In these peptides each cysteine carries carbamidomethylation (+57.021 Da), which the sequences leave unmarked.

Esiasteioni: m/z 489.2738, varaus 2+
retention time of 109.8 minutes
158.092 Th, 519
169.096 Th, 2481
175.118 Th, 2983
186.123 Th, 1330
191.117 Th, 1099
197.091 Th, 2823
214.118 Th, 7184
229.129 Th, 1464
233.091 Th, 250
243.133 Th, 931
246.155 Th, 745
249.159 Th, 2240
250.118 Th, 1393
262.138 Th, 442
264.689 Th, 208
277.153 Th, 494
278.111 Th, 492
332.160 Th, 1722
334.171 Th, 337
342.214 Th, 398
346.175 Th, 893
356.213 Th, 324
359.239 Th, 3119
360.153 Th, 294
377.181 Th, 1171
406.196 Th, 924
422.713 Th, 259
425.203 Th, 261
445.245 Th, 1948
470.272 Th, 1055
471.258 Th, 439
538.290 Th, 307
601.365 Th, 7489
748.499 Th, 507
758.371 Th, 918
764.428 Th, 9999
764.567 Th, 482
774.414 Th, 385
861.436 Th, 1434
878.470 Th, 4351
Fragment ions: 175.118 y1, 246.155 y2, 359.239 y3, 601.365 y5, 764.428 y6, 878.470 y7, 214.118 b2, 377.181 b3, 158.092 y1-NH3, 229.129 y2-NH3, 342.214 y3-NH3, 470.272 y4-H2O, 471.258 y4-NH3, 861.436 y7-NH3, 197.091 b2-NH3, 360.153 b3-NH3, 186.123 a2, 243.133 int(IE), 249.159 int(YI-CO), 250.118 int(NY-CO), 277.153 int(YI), 278.111 int(NY), 406.196 int(YIE)
Proposed sequence: VNYIELAR (almost certain)
Modifications: none; Chemical formula: C44H72N12O13; Theoretical neutral mass: 976.5342 Da; Backbone bonds with an ion: 6 of 7; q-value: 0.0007; Order not shown by the fragments: I4-E5

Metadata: Sample details: organism: Trichodesmium; material: colonies of mixed morphology; setting: open ocean surface, subtropical Atlantic; extract: SDS protein extract, tryptic digest. The enzyme used for digestion was trypsin. Acquisition was done on Q Exactive HF.